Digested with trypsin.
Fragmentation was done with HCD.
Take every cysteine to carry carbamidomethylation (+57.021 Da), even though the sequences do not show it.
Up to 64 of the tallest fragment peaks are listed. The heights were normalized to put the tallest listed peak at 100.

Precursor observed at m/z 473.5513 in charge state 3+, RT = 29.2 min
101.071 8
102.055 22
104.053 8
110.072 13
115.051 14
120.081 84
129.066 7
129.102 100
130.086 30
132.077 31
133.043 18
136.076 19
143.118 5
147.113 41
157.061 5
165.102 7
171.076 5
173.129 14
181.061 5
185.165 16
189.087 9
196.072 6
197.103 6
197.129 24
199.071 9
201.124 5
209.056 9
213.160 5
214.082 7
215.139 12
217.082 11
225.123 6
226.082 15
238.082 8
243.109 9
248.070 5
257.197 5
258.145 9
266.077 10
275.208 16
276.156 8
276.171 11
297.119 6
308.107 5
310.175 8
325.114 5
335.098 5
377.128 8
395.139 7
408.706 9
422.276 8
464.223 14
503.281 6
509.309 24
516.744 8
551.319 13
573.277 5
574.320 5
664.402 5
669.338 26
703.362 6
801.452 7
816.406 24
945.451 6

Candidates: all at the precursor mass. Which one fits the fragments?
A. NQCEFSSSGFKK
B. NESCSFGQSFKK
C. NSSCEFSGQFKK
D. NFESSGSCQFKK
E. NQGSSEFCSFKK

It's E: NQGSSEFCSFKK. Number of matched b and y ions: 4 for A, 4 for B, 3 for C, 3 for D and 10 for E.

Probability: 0.99
Fragment assignments: Q immonium (101.07), E immonium (102.06), F immonium (120.08), y1-H2O (129.10), y1-NH3 (130.09), C(cam) immonium (133.04), y1 (147.11), b2-NH3 (226.08), b2 (243.11), y2-H2O (257.20), y2 (275.21), internal FCS-H2O (377.13), internal FCS (395.14), y6++ (408.71), y3 (422.28), y7-H2O++ (464.22), y4 (509.31), y8++ (516.74), y5 (669.34), y6 (816.41), y7 (945.45)